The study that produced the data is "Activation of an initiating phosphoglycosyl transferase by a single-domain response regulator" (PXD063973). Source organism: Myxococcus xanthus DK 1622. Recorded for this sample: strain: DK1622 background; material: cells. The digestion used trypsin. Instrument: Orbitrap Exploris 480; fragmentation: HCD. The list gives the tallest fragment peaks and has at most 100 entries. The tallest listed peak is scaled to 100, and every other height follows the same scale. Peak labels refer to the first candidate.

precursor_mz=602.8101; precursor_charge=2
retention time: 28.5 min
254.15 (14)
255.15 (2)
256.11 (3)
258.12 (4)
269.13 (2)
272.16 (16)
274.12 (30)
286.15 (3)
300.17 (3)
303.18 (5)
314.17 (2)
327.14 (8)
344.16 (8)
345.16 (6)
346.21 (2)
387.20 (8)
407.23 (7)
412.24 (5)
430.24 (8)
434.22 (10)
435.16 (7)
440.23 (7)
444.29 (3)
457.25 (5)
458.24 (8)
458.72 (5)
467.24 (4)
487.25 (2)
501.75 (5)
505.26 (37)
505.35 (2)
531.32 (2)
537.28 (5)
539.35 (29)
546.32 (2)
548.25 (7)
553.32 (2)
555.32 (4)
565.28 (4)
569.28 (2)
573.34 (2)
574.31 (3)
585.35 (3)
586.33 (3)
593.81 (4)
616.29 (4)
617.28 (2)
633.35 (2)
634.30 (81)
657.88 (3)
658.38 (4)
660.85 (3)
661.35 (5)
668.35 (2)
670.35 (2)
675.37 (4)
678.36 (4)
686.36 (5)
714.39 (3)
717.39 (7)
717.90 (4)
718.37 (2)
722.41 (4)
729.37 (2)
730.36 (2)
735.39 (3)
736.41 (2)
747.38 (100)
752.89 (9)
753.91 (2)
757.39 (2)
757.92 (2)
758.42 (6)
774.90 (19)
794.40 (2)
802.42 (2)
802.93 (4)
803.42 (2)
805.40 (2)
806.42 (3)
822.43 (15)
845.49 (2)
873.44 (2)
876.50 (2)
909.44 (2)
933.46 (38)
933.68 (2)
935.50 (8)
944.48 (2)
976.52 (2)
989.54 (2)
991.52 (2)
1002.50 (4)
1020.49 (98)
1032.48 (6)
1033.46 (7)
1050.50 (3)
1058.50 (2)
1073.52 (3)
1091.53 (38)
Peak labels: {"254.15": "b3-H2O", "256.11": "int SW-H2O", "272.16": "b3", "274.12": "int SW", "286.15": "y2-NH3", "300.17": "int WL", "303.18": "y2", "314.17": "int LEA", "327.14": "int ASW-H2O", "345.16": "int ASW", "387.20": "int SWL", "430.24": "a4", "434.22": "y3", "440.23": "b4-H2O", "458.24": "b4", "458.72": "y7-NH3^2", "467.24": "y7^2", "501.75": "y8-H2O^2", "505.26": "y4", "553.32": "b5-H2O", "593.81": "p-H2O^2", "634.30": "y5", "729.37": "y6-H2O", "730.36": "y6-NH3", "747.38": "y6", "933.46": "y7", "1020.49": "y8", "1073.52": "y9-H2O", "1091.53": "y9"}
Sequences that fit:
* IASWLEAMQR: very strong
Modified residues: none
Formula: C53H85N15O15S
Calculated mass: 1203.6070 Da
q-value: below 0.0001
From protein: OB-fold nucleic acid binding domain protein (MXAN_2808, Q1D8J8)
Measured neutral mass: 1203.606 Da
Residues whose order the peaks leave open: Q9-R10